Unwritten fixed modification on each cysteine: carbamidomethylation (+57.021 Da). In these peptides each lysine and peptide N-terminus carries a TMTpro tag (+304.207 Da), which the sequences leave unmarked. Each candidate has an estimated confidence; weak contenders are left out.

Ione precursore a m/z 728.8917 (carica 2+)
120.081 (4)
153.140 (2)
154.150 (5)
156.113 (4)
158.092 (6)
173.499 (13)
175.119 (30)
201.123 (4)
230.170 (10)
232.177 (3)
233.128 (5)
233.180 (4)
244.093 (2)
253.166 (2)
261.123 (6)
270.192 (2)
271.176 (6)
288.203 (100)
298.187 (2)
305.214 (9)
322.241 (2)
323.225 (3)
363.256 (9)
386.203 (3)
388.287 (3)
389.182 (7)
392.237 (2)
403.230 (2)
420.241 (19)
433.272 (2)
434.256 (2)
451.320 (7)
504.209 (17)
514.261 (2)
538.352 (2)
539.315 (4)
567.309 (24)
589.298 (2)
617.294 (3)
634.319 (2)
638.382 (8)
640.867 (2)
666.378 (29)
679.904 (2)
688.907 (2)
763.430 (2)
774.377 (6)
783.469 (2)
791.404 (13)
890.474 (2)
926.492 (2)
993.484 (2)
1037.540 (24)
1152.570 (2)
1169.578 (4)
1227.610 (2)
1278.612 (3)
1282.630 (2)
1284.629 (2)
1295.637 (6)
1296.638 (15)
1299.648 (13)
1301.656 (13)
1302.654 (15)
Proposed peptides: {"DFVPYQDIR": "99%"}
Modifications: only the fixed ones | Molecular formula: C61[13C]7H102N14[15N]2O19 | Mass error: +0.4 ppm | Cleavages seen: 8 of 8 | Protein's organism: Rattus norvegicus | Measured neutral mass: 1455.769 Da
Fragment annotation: imm F = 120.081, y1-NH3 = 158.092, y1 = 175.119, internal PY-CO = 233.128, internal QD = 244.093, internal PY = 261.123, y2-H2O = 270.192, y2-NH3 = 271.176, y2 = 288.203, intact tag = 305.214, y3-NH3 = 386.203, internal PYQ = 389.182, y3 = 403.230, b1 = 420.241, internal PYQD = 504.209, y4-NH3 = 514.261, a2 = 539.315, b2 = 567.309, internal PYQDI = 617.294, a3 = 638.382, b3 = 666.378, b4 = 763.430, y6-NH3 = 774.377, y6 = 791.404, y7 = 890.474, b5 = 926.492, y8 = 1037.540, b7 = 1169.578

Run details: The material is from Rattus norvegicus. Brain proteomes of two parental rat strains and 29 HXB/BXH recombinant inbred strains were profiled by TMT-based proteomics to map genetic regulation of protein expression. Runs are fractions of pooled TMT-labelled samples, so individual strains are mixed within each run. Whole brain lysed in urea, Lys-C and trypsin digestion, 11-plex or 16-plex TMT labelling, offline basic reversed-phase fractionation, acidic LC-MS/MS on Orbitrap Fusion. Digested with trypsin. The instrument in this experiment was Orbitrap Fusion; ions were fragmented by HCD.